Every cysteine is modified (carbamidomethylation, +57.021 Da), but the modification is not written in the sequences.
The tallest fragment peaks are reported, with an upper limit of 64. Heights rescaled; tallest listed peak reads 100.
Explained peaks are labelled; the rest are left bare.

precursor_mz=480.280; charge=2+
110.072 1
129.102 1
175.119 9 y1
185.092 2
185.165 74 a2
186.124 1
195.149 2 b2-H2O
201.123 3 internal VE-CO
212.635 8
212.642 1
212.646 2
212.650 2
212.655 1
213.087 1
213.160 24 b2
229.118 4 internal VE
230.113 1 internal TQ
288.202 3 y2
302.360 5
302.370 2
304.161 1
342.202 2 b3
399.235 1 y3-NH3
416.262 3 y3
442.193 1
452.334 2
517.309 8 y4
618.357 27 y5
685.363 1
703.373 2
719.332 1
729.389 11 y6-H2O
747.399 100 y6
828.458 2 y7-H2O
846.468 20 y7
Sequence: IVETTQLR, almost certain
Formula: C41H74N12O14 | Intensity explained: 89% | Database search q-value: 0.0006

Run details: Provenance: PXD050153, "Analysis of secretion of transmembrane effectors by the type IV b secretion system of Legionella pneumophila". In terms of species, the sample is from Legionella pneumophila. Peptides were generated by digestion with trypsin. Instrument = Q Exactive; fragmentation = HCD.